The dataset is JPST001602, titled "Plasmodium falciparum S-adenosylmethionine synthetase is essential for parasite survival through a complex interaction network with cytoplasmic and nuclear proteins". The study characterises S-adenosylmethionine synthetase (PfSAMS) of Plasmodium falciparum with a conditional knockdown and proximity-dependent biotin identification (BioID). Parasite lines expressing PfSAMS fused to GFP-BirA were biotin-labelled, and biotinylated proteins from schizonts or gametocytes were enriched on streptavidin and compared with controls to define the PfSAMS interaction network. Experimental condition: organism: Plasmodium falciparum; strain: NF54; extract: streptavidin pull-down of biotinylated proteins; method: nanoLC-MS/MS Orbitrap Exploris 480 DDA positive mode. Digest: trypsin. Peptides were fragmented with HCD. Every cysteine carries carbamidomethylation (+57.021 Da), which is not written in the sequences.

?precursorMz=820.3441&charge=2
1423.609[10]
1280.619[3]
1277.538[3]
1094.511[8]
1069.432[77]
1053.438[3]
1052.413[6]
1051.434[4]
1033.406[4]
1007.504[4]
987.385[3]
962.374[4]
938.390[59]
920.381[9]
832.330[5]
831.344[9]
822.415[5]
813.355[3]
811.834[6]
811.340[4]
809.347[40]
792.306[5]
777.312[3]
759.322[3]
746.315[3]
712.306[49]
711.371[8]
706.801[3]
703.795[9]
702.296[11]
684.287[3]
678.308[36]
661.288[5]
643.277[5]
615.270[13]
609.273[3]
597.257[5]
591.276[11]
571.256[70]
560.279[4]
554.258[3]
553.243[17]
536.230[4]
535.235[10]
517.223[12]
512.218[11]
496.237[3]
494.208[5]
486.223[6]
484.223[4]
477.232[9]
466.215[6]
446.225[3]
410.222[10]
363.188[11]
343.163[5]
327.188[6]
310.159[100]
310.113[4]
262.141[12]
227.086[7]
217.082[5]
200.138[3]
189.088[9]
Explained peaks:
262.141 y2 +DK
363.188 y3 +T
477.232 y4 +N
591.276 y5 +N
678.308 y6 +S
809.347 y7 +M
938.390 y8 +E
1069.432 y9 +M
1423.609 y10 +K[Biotin]
712.306 y10++
217.082 b2 +SE
571.256 b3 +K[Biotin]
702.296 b4 +M
831.344 b5 +E
962.374 b6 +M
920.381 y8-H2O
1052.413 y9-NH3
703.795 y10-NH3++
553.243 b3-H2O
684.287 b4-H2O
189.088 a2
811.340 precursor-H2O++
811.834 precursor-NH3++
466.215 int. EK[Biotin]-H2O
484.223 int. EK[Biotin]
486.223 int. K[Biotin]M
Top hit: SEK[Biotin]MEMSNNTDK (prob. 90%)
Mods: biotinylation on K3
Calculated mass: 1638.6688 Da
Explained intensity: 63%
Bond coverage: 9 of 11
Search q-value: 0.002
Measured neutral mass: 1638.674 Da